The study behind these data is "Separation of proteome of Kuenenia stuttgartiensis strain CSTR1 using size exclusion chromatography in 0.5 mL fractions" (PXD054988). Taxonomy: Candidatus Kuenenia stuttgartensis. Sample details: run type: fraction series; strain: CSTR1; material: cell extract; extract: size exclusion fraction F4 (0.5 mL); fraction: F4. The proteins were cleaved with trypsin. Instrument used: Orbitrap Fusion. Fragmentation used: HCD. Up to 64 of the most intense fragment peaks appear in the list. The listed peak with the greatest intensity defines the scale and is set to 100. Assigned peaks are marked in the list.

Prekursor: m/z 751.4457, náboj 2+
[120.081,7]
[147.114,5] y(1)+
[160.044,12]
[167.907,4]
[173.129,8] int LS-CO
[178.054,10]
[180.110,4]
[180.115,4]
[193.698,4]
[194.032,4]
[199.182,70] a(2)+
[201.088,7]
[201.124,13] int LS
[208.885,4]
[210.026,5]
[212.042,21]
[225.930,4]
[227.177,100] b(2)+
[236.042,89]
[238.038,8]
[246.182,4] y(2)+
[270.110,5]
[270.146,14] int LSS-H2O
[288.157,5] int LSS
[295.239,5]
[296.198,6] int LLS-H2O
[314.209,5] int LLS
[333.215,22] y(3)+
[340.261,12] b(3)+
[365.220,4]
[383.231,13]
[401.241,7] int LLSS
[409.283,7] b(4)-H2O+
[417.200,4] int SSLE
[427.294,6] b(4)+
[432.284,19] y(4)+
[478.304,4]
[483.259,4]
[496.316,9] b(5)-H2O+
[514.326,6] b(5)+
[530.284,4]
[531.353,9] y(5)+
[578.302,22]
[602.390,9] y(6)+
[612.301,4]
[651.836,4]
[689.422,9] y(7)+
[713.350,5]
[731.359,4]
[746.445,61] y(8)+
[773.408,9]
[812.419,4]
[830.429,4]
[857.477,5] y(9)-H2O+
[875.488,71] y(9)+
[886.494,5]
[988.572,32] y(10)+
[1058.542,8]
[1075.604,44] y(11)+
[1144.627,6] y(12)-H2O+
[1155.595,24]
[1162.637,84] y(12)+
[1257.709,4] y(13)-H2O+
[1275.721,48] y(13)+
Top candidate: ILLSSLEGSAVVSVK
Estimated confidence: confident, 99%
PTMs: none | Formula: C67H120N16O22 | Theoretical neutral mass: 1500.8763 Da | Matched intensity: 69% | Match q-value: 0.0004 | From protein: DNA-directed RNA polymerase subunit alpha (rpoA, Q1Q168)
Likely interfering peptide: EAFPGDIFNLHSR (2+), giving b(2)+ 201.088, y(6)+ 773.408, y(7)+ 886.494, y(9)+ 1058.542, y(10)+ 1155.595